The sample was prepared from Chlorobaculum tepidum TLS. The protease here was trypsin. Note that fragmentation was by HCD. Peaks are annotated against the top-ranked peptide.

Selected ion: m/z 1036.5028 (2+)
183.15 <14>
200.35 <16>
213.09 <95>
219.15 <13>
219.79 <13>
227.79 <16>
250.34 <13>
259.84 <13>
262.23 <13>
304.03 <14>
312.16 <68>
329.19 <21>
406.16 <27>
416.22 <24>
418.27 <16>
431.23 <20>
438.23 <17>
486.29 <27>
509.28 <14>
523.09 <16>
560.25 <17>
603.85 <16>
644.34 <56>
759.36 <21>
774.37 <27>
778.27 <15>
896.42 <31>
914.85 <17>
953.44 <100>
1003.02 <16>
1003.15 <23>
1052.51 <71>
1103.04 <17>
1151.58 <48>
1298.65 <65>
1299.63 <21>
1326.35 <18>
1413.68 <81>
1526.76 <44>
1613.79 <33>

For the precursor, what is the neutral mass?
2070.991 Da. Working: subtract the proton mass 1.00728 from the m/z, then multiply by 2.

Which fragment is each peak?
y3+ +PGR = 329.19, y4+ +S = 416.22, y6+ +EV = 644.34, y7+ +D = 759.36, y8+ +H = 896.42, y9+ +G = 953.44, y10+ +V = 1052.51, y11+ +V = 1151.58, y12+ +F = 1298.65, y13+ +D = 1413.68, y14+ +L = 1526.76, y15+ +S = 1613.79, b2+ +PD = 213.09, b3+ +V = 312.16, b7+ = 774.37

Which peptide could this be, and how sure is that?
  PDVFSLDFVVGHDEVSPGR [99%]

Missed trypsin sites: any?
It has none.

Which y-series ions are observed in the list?
y3, y4, y6, y7, y8, y9, y10, y11, y12, y13, y14 and y15.

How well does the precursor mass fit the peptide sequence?
The calculated m/z is 1036.5078, so the error is -4.8 ppm.